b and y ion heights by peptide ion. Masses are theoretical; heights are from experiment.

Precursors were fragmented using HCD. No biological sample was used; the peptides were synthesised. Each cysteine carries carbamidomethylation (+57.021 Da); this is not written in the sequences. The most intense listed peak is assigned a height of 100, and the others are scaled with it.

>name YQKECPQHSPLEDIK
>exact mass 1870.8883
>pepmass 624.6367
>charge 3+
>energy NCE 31
# mass/charge,Rel. Int. (%),annotation
147.113,44,y1+
260.197,97,y2+
292.129,48,b2+
357.705,5,y6++
375.224,9,y3+
420.224,2,b3+
469.751,7,y8++
504.266,7,y4+
536.237,8,b8++
549.267,12,b4+
579.753,12,b9++
582.306,16,y10++
662.322,18,y11++
684.822,2,b11++
709.297,14,b5+
714.403,52,y6+
726.843,15,y12++
749.343,4,b12++
790.891,100,y13++
801.435,40,y7+
806.857,49,b13++
854.920,9,y14++
863.399,2,b14++
934.409,11,b7+
938.494,18,y8+
1071.468,5,b8+
1158.500,5,b9+
1163.605,12,y10+
1323.636,4,y11+

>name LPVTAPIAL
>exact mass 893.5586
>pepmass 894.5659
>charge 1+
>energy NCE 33
# mass/charge,Rel. Int. (%),annotation
132.102,1,y1+
203.139,6,y2+
211.144,69,b2+
310.213,16,b3+
316.223,4,y3+
411.260,29,b4+
413.276,100,y4+
482.297,52,b5+
484.313,16,y5+
579.350,13,b6+
585.361,2,y6+
692.434,10,b7+
763.471,7,b8+
781.482,4,y8+

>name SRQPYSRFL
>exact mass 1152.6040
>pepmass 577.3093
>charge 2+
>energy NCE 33
# mass/charge,Rel. Int. (%),annotation
132.102,8,y1+
244.140,39,b2+
279.170,17,y2+
372.199,22,b3+
391.713,5,y6++
435.271,3,y3+
438.228,49,b7++
469.252,3,b4+
511.762,9,b8++
522.303,10,y4+
533.793,6,y8++
632.315,22,b5+
685.367,10,y5+
719.347,12,b6+
782.420,100,y6+
910.478,49,y7+

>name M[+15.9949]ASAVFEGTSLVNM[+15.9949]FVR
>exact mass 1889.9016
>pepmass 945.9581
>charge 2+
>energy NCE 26
# mass/charge,Rel. Int. (%),annotation
219.080,46,b2+
306.112,15,b3+
377.149,28,b4+
476.217,53,b5+
682.334,25,y5+
781.403,18,y6+
894.487,22,y7+
981.519,19,y8+
1082.566,19,y9+
1139.588,72,y10+
1268.630,49,y11+
1415.699,100,y12+
1514.767,29,y13+

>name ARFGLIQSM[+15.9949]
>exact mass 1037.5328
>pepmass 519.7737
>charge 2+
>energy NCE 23
# mass/charge,Rel. Int. (%),annotation
166.053,28,y1+
228.146,8,b2+
253.085,89,y2+
329.705,1,b6++
375.214,2,b3+
381.144,28,y3+
393.735,4,b7++
432.235,2,b4+
437.251,5,b8++
484.255,1,y8++
494.228,11,y4+
545.319,22,b5+
607.312,1,y5+
658.404,62,b6+
664.333,1,y6+
786.462,100,b7+
811.402,9,y7+
873.494,28,b8+

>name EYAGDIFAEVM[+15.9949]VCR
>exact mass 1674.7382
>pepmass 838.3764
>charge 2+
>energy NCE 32
# mass/charge,Rel. Int. (%),annotation
175.119,9,y1+
293.113,28,b2+
335.150,12,y2+
364.150,5,b3+
434.218,9,y3+
536.199,16,b5+
581.253,21,y4+
649.283,6,b6+
680.322,26,y5+
809.364,33,y6+
880.402,70,y7+
1027.470,100,y8+
1140.554,23,y9+
1255.581,8,y10+
1312.602,18,y11+
1383.640,11,y12+

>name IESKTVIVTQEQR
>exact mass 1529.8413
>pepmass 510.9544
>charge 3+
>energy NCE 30
# mass/charge,Rel. Int. (%),annotation
175.119,8,y1+
243.134,17,b2+
303.178,17,y2+
329.692,1,b6++
331.167,10,y5++
380.701,1,y6++
386.234,2,b7++
432.220,25,y3+
435.768,1,b8++
486.292,2,b9++
559.309,3,b5+
560.279,43,y4+
644.865,7,y11++
658.377,22,b6+
661.326,100,y5+
709.386,5,y12++
760.395,38,y6+
771.461,40,b7+
870.529,7,b8+
873.479,13,y7+
972.547,4,y8+
1073.595,8,y9+

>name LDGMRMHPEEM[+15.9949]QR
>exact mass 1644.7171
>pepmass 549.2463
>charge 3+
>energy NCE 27
# mass/charge,Rel. Int. (%),annotation
175.119,11,y1+
229.118,5,b2+
403.179,100,y6++
421.194,13,b7++
534.242,6,b9++
579.255,5,y4+
708.298,7,y5+
709.310,30,y11++
766.824,31,y12++
805.351,20,y6+
841.381,56,b7+

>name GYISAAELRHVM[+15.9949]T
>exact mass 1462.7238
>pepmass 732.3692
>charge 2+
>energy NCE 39
# mass/charge,Rel. Int. (%),annotation
120.066,2,y1+
221.092,100,b2+
267.101,17,y2+
334.176,21,b3+
366.169,4,y3+
421.208,10,b4+
451.232,1,y7++
486.750,2,y8++
492.245,2,b5+
503.228,9,y4+
522.269,2,y9++
549.788,2,b10++
563.282,2,b6+
565.785,4,y10++
599.322,1,b11++
622.327,2,y11++
659.329,7,y5+
692.325,2,b7+
772.413,15,y6+
805.409,1,b8+
901.456,9,y7+
961.510,12,b9+
972.493,14,y8+
1043.530,11,y9+
1098.569,5,b10+
1130.562,27,y10+
1197.637,1,b11+
1243.646,3,y11+

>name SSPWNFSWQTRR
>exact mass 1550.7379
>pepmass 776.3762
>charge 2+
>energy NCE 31
# mass/charge,Rel. Int. (%),annotation
175.071,7,b2+
175.119,61,y1+
272.124,8,b3+
417.222,15,y6++
490.757,6,y7++
547.778,7,y8++
572.246,7,b5+
640.818,7,y9++
689.344,100,y10++
732.860,14,y11++
833.438,8,y6+
980.506,7,y7+
1377.633,21,b11+

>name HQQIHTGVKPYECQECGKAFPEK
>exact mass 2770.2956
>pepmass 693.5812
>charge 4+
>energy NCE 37
# mass/charge,Rel. Int. (%),annotation
147.113,42,y1+
266.125,39,b2+
276.155,13,y2+
322.667,38,b5++
373.208,100,y3+
394.183,22,b3+
401.701,16,b7++
451.236,13,b8++
468.734,8,y8++
507.267,31,b4+
515.283,10,b9++
520.277,21,y4+
526.921,12,b13+++
591.314,20,y5+
644.326,15,b5+
709.862,9,b12++
776.430,17,y7+
901.464,21,b8+
936.461,22,y8+
1065.503,12,y9+